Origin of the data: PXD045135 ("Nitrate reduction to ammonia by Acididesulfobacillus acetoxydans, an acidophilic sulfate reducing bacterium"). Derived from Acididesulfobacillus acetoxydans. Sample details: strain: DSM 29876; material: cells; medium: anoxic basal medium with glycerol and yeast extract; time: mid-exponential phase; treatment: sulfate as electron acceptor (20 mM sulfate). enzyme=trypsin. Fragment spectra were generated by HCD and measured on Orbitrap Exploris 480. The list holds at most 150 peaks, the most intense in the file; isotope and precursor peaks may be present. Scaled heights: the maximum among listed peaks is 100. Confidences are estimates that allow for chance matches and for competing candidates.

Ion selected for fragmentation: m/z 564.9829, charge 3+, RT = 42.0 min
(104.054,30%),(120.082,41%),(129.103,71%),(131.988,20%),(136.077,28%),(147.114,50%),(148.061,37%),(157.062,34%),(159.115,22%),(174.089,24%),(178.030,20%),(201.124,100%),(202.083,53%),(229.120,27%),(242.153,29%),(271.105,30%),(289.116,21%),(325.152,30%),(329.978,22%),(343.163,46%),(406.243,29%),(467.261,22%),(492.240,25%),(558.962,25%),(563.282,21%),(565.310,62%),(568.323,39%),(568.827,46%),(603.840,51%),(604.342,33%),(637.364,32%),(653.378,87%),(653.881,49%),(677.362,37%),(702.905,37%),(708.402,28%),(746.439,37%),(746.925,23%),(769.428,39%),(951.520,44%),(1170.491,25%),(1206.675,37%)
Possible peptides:
1. SNSVVAAIDKALDYVK: 99%
Mass error: +10.3 ppm; Cleavages seen: 9 of 15; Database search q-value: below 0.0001; Protein: DNA polymerase III, clamp loader complex, gamma/delta/delta subunit, C-terminal (DEACI_1484, A0A8S0WG33); Location: 346-361; Species: Acididesulfobacillus acetoxydans; Neutral mass: 1691.927 Da; Stretches of unproven order: S1-N2, A7-I8, D9-K10, L12-V15
Peak identities: internal ID-CO = 201.124 | y12++ = 653.378 | y1-H2O = 129.103 | b2 = 202.083 | y11++ = 603.840 | y1 = 147.114 | y12++ M+1 = 653.881 | y10++ M+1 = 568.827 | y8 = 951.520 | y10++ = 568.323 | y11 = 1206.675 | y14++ = 746.439 | y13++ = 702.905 | y11++ M+1 = 604.342 | y5 = 637.364 | b3-H2O = 271.105 | internal VAA = 242.153 | imm. Y = 136.077 | y6 = 708.402 | internal ID = 229.120 | a2 = 174.089 | y8-H2O++ = 467.261 | b3 = 289.116